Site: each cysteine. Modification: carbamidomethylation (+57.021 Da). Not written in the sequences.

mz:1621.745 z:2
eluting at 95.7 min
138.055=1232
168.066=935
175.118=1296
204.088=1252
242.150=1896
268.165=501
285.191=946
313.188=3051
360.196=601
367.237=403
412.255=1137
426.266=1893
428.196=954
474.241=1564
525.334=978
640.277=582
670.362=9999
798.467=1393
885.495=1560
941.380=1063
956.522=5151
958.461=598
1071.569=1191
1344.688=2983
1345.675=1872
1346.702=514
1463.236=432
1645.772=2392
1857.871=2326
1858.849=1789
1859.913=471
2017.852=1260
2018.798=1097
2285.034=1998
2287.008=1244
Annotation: 175.12 = y1 | 242.15 = b3 | 268.17 = int PGL | 285.19 = a4 | 313.19 = b4 | 360.20 = y3 | 412.26 = int SKPV | 426.27 = b5 | 428.20 = int PGLC | 474.24 = y4 | 525.33 = b6 | 640.28 = int PGLCPD | 670.36 = y6 | 798.47 = y7 | 885.50 = y8 | 956.52 = y9 | 958.46 = b10 | 1071.57 = y10 | 1344.69 = y12 | 1645.77 = y14 | 1857.87 = y16 | 2017.85 = y17 | 2285.03 = y20 | 2287.01 = b21
Proposed peptide: ALGALVDSCAPGLCPDWDSWDASKPVNNAR [99%]
Modified residues: only the fixed ones; Monoisotopic mass: 3241.4921 Da; Backbone bonds with an ion: 17 of 29; Organism: Rattus norvegicus; Observed mass: 3241.475 Da

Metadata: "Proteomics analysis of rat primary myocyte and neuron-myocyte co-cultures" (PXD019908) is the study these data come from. The sample under study is from Rattus norvegicus. The study asks how sympathetic neurons affect cardiomyocyte network dynamics and conduction, using neonatal rat cardiomyocyte monocultures and sympathetic stellate neuron–cardiomyocyte co-cultures. Label-free proteomics compared co-cultures with myocyte monocultures. Only the co-culture runs are in this set. Protein cleavage by trypsin. The instrument used was Q Exactive.